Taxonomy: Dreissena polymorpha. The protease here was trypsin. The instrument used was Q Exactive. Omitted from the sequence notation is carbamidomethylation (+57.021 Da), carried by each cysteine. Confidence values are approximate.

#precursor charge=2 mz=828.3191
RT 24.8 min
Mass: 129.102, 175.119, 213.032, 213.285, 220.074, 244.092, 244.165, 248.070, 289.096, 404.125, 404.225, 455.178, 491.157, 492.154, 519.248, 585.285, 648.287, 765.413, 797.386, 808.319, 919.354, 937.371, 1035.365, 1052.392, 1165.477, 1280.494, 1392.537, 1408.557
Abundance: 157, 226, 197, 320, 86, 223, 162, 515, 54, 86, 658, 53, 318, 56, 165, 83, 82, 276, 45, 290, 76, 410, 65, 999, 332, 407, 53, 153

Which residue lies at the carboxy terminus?
The residue is arginine (R).

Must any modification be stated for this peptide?
None to report.

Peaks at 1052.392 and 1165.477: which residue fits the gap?
With a residue mass of 113.084, leucine or isoleucine (L/I) matches the gap of 113.085.

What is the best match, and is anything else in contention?
SCQDIDECEDGTAR [secure]

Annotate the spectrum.
1052.392 [y9] | 404.225 [y4] | 248.070 [b2] | 937.371 [y8] | 1280.494 [y11] | 1165.477 [y10] | 491.157 [b4] | 808.319 [y7] | 175.119 [y1] | 244.092 [int(QD)] | 519.248 [y5] | 1408.557 [y12] | 220.074 [a2] | 404.125 [int(CQD)] | 648.287 [y6] | 919.354 [y8-H2O] | 1035.365 [y9-NH3] | 289.096 [int(CQ)]

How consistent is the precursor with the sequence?
Against the calculated m/z of 828.3172, the error is +2.3 ppm.

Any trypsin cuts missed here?
No missed cleavages.

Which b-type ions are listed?
b2 and b4.

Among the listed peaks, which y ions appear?
y1, y4, y5, y6, y7, y8, y9, y10, y11 and y12.